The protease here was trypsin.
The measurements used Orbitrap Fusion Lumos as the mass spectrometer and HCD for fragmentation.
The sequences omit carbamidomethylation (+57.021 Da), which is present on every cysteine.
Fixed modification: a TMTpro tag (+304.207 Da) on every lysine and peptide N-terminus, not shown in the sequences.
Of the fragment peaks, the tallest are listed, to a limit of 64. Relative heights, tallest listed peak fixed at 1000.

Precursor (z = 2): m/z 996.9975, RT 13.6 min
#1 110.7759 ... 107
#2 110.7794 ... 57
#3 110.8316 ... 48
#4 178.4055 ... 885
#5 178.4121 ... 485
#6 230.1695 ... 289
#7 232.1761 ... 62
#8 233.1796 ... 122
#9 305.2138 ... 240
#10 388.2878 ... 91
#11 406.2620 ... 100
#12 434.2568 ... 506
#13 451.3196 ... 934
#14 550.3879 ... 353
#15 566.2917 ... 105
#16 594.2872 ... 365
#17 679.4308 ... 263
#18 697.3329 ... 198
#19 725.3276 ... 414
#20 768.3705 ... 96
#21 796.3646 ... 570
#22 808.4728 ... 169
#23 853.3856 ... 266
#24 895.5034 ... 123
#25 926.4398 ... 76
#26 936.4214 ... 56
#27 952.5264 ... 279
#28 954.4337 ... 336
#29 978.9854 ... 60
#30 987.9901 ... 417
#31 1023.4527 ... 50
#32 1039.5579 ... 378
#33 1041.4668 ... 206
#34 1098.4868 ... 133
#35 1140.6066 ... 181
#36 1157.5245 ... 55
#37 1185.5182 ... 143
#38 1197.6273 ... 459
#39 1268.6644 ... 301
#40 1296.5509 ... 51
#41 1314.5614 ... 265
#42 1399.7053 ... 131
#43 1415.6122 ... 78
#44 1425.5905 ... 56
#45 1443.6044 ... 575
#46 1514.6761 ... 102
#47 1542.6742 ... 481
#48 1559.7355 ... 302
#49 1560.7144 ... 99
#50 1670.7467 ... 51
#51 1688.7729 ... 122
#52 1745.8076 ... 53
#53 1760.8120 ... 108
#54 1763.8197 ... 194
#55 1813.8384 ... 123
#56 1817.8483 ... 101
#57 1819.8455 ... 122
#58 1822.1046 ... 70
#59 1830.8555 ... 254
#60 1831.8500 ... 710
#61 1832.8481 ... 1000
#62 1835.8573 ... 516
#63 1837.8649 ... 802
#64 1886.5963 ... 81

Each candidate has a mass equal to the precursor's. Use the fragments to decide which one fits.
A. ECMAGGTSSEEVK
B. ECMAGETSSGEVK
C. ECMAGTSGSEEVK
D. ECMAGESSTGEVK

ECMAGTSGSEEVK, option C.

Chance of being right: 99%
Identified fragments:
ion	m/z
y1	451.3196
y2	550.3879
y3	679.4308
y4	808.4728
y5	895.5034
y6	952.5264
y7	1039.5579
y8	1140.6066
y9	1197.6273
y10	1268.6644
y11	1399.7053
y12	1559.7355
b1	434.2568
b2	594.2872
b3	725.3276
b4	796.3646
b5	853.3856
b6	954.4337
b7	1041.4668
b8	1098.4868
b9	1185.5182
b10	1314.5614
b11	1443.6044
b12	1542.6742
b6-H2O	936.4214
b7-H2O	1023.4527
b10-H2O	1296.5509
b11-H2O	1425.5905
a1	406.2620
a2	566.2917
a3	697.3329
a4	768.3705
a6	926.4398
a9	1157.5245
a11	1415.6122
a12	1514.6761
p-H2O(2+)	987.9901
whole tag	305.2138